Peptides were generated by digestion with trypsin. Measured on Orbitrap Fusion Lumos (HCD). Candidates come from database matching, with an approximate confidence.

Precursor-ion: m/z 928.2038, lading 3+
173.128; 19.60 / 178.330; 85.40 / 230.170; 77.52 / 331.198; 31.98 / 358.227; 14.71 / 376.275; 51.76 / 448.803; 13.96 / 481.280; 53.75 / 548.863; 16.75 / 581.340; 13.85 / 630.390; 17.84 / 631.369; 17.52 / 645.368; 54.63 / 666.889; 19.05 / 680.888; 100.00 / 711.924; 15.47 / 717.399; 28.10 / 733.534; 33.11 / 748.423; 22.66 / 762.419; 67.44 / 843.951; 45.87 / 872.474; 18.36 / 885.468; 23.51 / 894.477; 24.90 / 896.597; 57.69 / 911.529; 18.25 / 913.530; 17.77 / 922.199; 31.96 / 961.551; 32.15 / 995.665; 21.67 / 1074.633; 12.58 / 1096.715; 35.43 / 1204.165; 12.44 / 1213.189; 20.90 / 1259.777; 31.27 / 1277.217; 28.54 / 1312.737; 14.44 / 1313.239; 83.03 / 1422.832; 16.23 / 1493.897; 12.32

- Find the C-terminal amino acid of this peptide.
  That is lysine (K).

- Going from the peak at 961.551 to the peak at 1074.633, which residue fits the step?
  Here the gap is 113.082, a match for leucine or isoleucine (L/I) with its residue mass of 113.084.

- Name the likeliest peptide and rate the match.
    [TMT6plex]-QMK[TMT6plex]DISQAYYTVYK[TMT6plex]K[TMT6plex], probability 0.99

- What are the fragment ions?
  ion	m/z
b8++	680.888
tag ion	230.170
b9++	762.419
y3+	896.597
b7++	645.368
b4++	481.280
y1+	376.275
b10++	843.951
y5+	1096.715
y2+	733.534
b4+	961.551
precursor-H2O+++	922.199
y6+	1259.777
b11++	894.477
b11-H2O++	885.468
y4+	995.665
y14++	1213.189
y11++	911.529
y6++	630.390
y5++	548.863
y7+	1422.832
y7++	711.924
b1+	358.227
y3++	448.803
b6++	581.340
b5+	1074.633
b14++	1204.165

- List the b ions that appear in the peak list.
  b1, b4, b5, b6, b7, b8, b9, b10, b11 and b14.

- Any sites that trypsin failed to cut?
  Missed cleavage count: 2; located after K3 and K14.

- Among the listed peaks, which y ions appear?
  y1, y2, y3, y4, y5, y6, y7, y11 and y14.